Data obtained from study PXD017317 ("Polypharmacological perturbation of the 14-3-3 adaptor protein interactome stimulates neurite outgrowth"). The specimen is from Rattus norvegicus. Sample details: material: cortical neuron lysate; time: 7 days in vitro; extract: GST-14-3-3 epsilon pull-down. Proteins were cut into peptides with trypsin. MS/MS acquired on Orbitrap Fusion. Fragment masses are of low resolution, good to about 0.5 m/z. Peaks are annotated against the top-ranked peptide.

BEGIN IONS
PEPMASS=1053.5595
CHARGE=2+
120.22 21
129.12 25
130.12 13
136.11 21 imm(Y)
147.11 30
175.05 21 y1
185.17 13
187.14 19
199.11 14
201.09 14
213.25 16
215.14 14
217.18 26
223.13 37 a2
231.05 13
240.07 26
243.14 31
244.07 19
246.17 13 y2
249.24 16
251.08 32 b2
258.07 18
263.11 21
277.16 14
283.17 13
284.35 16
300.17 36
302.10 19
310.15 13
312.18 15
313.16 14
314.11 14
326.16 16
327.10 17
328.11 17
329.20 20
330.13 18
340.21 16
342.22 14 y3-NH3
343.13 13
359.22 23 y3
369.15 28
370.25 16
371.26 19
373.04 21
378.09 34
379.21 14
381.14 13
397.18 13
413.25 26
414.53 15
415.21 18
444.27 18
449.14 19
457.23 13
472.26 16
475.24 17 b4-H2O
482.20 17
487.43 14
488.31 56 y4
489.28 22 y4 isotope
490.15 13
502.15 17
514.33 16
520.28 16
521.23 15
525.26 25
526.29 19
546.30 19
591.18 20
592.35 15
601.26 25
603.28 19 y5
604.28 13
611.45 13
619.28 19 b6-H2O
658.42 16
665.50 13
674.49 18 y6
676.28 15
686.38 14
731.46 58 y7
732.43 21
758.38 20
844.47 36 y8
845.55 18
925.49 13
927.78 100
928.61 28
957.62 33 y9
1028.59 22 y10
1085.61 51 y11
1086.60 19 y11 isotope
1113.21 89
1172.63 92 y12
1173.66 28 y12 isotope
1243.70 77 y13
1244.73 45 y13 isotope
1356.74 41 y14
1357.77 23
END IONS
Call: SYLEGSLLASGALLGADELAR, 99%
Precursor mass error: +1.9 ppm; Matched intensity: 35%; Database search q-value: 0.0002